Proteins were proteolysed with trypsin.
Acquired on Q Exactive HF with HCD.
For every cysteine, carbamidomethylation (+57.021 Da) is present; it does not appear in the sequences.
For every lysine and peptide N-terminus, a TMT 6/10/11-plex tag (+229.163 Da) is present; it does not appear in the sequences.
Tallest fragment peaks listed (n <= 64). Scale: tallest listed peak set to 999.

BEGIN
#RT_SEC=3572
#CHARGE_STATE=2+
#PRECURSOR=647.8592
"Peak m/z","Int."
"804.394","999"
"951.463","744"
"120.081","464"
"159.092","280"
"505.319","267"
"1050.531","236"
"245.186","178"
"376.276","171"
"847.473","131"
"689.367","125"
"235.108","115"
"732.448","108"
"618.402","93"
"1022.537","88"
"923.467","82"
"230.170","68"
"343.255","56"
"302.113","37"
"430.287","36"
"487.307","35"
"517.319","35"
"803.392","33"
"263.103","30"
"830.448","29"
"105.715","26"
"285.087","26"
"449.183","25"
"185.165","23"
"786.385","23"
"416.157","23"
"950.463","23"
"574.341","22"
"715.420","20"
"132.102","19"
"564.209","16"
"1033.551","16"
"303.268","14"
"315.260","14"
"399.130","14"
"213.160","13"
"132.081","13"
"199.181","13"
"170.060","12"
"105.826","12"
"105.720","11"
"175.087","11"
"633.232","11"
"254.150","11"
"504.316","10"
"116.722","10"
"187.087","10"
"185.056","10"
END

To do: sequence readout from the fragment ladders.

Precursor at m/z 647.8592 and 2+, hence neutral mass 1293.704 Da.

The b ions, taken from the N-terminus, build up from a proton (1.007):
b1 343.255: +342.248 = L/I with the terminal +229.16
b2 430.287: +87.032 = S
b3 517.319: +87.032 = S
b4 574.341: +57.022 = G
b5 689.367: +115.026 = D
b6 804.394: +115.027 = D
b7 951.463: +147.069 = F
b8 1050.531: +99.068 = V
Mass difference, last b ion to MH+ minus H2O: 226.17 = perhaps L/I + L/I

That gives LSSGDDFV[226.17]; these steps do not settle the rest. L stands for leucine or isoleucine, which have the same mass.

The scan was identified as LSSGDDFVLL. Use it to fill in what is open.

226.17 Da is LL, whose residues add up to 226.168.
The peptide's calculated mass is 1293.702 Da.

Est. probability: 99%
Labelled peaks: F immonium (120.081), y1 (132.102), int VL-CO (185.165), int VL (213.160), intact tag (230.170), int DF-CO (235.108), y2 (245.186), int DF (263.103), a1 (315.260), b1 (343.255), b2 (430.287), b3 (517.319), b4 (574.341), b5 (689.367), b6-H2O (786.385), b6 (804.394), a7 (923.467), b7 (951.463), a8 (1022.537), b8 (1050.531)